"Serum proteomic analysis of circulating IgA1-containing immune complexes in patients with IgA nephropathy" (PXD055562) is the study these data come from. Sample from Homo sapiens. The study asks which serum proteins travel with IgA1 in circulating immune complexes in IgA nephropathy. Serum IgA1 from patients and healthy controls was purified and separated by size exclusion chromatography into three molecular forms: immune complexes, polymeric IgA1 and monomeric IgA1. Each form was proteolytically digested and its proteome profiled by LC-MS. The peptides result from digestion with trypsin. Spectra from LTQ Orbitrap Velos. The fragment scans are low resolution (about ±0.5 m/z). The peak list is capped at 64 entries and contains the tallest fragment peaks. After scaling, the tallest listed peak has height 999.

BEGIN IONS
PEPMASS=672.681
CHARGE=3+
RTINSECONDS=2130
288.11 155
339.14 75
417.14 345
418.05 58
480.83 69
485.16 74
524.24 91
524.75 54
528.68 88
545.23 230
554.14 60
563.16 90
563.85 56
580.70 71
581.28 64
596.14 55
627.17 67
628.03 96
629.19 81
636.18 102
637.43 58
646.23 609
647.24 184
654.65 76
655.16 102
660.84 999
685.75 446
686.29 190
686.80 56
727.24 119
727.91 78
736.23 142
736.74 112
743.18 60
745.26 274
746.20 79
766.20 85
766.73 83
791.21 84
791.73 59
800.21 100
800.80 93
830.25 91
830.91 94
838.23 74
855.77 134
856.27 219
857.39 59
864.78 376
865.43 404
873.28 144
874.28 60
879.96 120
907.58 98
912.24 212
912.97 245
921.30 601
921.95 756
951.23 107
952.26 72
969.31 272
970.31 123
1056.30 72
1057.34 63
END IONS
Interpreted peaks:
288.11  y2 +LR
417.14  y3 +E
545.23  y4 +Q
646.23  y5 +T
745.26  y6 +V
873.28  y7 +Q
480.83  y8^2 +S
524.24  y9^2 +S
580.70  y10^2 +L
637.43  y11^2 +L
766.20  y13^2 +EE
830.91  y14^2 +Q
879.96  y15^2 +V
485.16  b4
743.18  b6 +EE
856.27  b7 +L
969.31  b8 +L
1056.30  b9 +S
528.68  b9^2
636.18  b11^2 +SQ
685.75  b12^2 +V
736.23  b13^2 +T
800.21  b14^2 +Q
864.78  b15^2 +E
921.95  b16^2 +L
339.14  b3-18
596.14  b5-18
838.23  b7-18
563.16  b10-18^2
627.17  b11-18^2
855.77  b15-18^2
727.24  b13-18^2 or y6-18
418.05  y3 13C
647.24  y5 13C
746.20  y6 13C
857.39  b7 13C
874.28  y7 13C
970.31  b8 13C
Proposed sequence: EQVQEELLSSQVTQELR 99%
PTMs: none
Formula: C84H142N24O33
Share of listed intensity explained: 60%
Bonds covered: 14 of 16
Source protein: Apolipoprotein E (APOE, P02649)
Residues: 63-79
Protein's organism: Homo sapiens
Cleavage: one end was not made by the enzyme